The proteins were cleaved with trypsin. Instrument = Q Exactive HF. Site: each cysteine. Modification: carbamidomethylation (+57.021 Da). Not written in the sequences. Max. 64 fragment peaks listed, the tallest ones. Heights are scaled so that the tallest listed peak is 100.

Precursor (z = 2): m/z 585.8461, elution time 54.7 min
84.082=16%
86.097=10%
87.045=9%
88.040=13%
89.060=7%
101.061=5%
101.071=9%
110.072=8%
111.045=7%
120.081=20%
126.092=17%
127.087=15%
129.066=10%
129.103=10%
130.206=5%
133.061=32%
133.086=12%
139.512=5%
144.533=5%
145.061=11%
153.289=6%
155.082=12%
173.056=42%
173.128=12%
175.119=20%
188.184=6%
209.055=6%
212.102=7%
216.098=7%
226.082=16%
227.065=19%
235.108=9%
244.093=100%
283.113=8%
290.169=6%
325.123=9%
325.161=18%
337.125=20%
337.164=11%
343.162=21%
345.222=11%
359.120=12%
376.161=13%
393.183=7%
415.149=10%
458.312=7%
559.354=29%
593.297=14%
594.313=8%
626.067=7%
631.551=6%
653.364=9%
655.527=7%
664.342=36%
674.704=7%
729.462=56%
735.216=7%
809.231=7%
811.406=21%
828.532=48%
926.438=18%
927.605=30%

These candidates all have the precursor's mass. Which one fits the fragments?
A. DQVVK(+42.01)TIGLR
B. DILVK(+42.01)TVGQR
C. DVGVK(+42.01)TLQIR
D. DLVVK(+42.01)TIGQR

Answer: A, DQVVK(+42.01)TIGLR. The matched b and y ions number 9 for A, 1 for B, 1 for C and 1 for D.

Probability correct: 0.99
Interpreted peaks: imm L/I = 86.097, a1 = 88.040, imm Q = 101.071, imm K(ac)-NH3 = 126.092, y1 = 175.119, a2 = 216.098, b2-H2O = 226.082, b2-NH3 = 227.065, b2 = 244.093, b3 = 343.162, y3 = 345.222, y4 = 458.312, y5 = 559.354, y6 = 729.462, y7 = 828.532, y8 = 927.605